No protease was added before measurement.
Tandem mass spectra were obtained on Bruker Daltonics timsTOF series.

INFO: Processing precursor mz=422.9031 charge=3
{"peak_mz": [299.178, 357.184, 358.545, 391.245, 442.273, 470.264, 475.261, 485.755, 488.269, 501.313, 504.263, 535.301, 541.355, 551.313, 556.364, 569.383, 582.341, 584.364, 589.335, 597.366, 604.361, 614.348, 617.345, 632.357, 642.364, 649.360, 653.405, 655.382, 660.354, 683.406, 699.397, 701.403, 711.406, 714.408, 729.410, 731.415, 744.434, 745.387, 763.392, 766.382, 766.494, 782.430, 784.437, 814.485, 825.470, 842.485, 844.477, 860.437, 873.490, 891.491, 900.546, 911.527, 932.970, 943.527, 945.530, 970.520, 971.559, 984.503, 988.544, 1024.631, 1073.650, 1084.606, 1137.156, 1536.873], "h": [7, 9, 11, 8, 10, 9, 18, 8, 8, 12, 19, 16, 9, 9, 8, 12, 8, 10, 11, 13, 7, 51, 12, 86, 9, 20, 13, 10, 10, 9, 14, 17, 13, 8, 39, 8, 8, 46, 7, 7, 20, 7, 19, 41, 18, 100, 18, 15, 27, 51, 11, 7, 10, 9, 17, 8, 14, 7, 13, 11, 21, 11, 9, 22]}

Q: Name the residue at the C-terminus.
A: That is phenylalanine (F).

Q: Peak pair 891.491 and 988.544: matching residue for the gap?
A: They sit 97.053 apart, and that matches proline (P) (residue mass 97.053).

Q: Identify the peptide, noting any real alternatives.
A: KMPKFKMPLF
Estimated confidence: confident

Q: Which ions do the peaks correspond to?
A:
782.430 → y6
632.357 → b5
891.491 → b7
988.544 → b8
551.313 → b9++
614.348 → b5-H2O
873.490 → b7-H2O
970.520 → b8-H2O
1084.606 → b9-NH3
604.361 → a5
501.313 → internal PKFK
504.263 → internal MPKF
535.301 → internal KFKM
729.410 → internal PKFKMP

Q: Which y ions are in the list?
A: y6.

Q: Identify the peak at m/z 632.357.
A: The peak at m/z 632.357 is assigned to b5, which represents the first 5 residues (KMPKF), charge 1+.

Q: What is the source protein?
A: Protein AHNAK2 (AHNAK2, Q8IVF2), residues 676 to 685.